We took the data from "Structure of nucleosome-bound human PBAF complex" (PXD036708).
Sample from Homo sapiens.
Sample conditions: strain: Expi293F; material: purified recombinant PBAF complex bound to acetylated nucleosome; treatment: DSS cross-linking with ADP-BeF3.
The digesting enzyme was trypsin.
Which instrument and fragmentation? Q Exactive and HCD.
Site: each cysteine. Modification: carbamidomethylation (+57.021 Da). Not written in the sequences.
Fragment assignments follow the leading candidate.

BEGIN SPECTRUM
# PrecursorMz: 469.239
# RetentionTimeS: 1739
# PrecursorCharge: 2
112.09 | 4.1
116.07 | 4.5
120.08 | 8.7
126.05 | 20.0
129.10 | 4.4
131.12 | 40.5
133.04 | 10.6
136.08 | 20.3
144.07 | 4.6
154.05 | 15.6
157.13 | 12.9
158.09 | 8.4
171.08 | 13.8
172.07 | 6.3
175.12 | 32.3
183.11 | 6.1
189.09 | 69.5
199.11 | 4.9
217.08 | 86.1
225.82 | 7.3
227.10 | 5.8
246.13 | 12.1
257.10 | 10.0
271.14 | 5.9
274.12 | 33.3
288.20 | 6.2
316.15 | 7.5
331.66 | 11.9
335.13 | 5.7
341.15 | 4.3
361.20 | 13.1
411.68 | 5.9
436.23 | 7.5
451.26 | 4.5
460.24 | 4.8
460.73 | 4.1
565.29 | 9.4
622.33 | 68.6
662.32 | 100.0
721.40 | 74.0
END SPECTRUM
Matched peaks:
y1 175.12
y2 288.20
y3 451.26
y5 622.33
y6 721.40
y6++ 361.20
b2 217.08
b3 316.15
y1-NH3 158.09
a2 189.09
precursor-H2O++ 460.24
precursor-NH3++ 460.73
GN internal 172.07
VGN internal 271.14
GNY internal 335.13
Imm-R-NH3 112.09
Imm-Y 136.08
Match: SEVGNYLR, 98%
Molecular formula: C40H64N12O14 | Backbone bonds with an ion: 5 of 7 | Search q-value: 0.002 | Precursor neutral mass: 936.463 Da